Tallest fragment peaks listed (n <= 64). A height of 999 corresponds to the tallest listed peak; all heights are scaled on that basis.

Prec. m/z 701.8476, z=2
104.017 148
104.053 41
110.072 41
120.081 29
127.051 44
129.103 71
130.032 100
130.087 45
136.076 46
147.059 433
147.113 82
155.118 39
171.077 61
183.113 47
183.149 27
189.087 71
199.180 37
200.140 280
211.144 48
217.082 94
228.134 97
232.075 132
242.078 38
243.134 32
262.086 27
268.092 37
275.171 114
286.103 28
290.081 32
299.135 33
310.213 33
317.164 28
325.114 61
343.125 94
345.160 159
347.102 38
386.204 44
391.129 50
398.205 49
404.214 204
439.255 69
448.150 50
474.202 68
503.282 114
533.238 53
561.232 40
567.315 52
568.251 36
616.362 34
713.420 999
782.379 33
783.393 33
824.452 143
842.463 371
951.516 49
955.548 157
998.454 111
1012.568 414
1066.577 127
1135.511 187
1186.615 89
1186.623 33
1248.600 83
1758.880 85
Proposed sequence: TDC[Propionamide]GLEPLVEGAK
How sure: probable
Also possible: nothing close
Modified residues: propionamide on C3; Calculated mass: 1401.6810 Da; Mass error: -0.2 ppm; Explained intensity: 65%; Protein: Fructose-bisphosphate aldolase, glycosomal (ALD, P07752); Position in protein: 118-130; Observed mass: 1401.681 Da; Residues whose order the peaks leave open: T1-D2, G11-A12
Matched peaks: y1-H2O (129.103), y1-NH3 (130.087), y1 (147.113), int PL-CO (183.149), a2 (189.087), y2-H2O (200.140), int PL (211.144), b2 (217.082), int C[Propionamide]G (232.075), int LE (243.134), int DC[Propionamide]-CO (262.086), y3 (275.171), int DC[Propionamide] (290.081), int PLV (310.213), int C[Propionamide]GL (345.160), int DC[Propionamide]G (347.102), y4-H2O (386.204), b3 (391.129), y4 (404.214), int EPLV (439.255), b4 (448.150), int C[Propionamide]GLE (474.202), y5 (503.282), a5 (533.238), b5 (561.232), int PLVEGA (567.315), y6 (616.362), y7 (713.420), y8-H2O (824.452), y8 (842.463), y9 (955.548), y10 (1012.568), y11 (1186.615)

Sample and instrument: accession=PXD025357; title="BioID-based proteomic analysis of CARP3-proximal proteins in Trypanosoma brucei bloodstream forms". In terms of species, the sample is from Trypanosoma brucei. The sample: material: cells; time: bloodstream form. The digestion used trypsin. Measurements were performed with Q Exactive as the instrument. Peaks come from MaxQuant's processed lists, in which most multiply charged fragments are given as 1+.